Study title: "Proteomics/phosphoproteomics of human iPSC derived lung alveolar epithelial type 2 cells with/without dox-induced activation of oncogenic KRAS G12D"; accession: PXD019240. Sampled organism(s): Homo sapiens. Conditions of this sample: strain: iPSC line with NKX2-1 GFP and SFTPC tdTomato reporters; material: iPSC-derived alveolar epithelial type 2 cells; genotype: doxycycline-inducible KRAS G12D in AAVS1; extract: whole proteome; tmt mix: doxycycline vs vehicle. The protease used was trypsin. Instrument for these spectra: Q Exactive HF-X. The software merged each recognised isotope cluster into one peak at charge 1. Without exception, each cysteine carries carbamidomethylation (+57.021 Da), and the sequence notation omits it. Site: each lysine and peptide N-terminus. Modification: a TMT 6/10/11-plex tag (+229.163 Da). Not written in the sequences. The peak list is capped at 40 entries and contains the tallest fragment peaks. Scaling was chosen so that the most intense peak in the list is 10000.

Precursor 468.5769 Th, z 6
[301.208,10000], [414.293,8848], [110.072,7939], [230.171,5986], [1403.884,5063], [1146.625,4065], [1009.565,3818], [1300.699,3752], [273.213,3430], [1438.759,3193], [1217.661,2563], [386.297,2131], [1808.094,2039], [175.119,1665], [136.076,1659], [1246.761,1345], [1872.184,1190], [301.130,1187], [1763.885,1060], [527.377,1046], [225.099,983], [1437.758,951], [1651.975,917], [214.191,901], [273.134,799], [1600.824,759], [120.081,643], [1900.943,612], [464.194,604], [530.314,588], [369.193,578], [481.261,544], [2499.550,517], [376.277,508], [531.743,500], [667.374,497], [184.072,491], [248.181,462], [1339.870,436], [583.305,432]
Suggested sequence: ALLNNSHYYHM[+15.9949]AHGKDFASR
Probability correct: 0.90
PTMs: oxidation on M11
Chemical formula: C119[13C]8H190N34[15N]2O34S
Calculated mass: 2805.4175 Da
Observed mass: 2805.418 Da
Ions assigned: 301.208 -> b1, 414.293 -> b2, 110.072 -> imm(H), 230.171 -> cleaved tag, 1146.625 -> y8, 1009.565 -> y7, 1300.699 -> y10-CH4SO, 273.213 -> a1, 1217.661 -> y9, 386.297 -> a2, 175.119 -> y1, 136.076 -> imm(Y), 301.130 -> internal HY, 1763.885 -> y13-CH4SO, 527.377 -> b3, 225.099 -> internal SH, 1437.758 -> y11-CH4SO, 273.134 -> internal HY-CO, 1600.824 -> y12-CH4SO, 120.081 -> imm(F), 1900.943 -> y14-CH4SO, 464.194 -> internal HYY, 530.314 -> internal GKD, 667.374 -> internal HGKD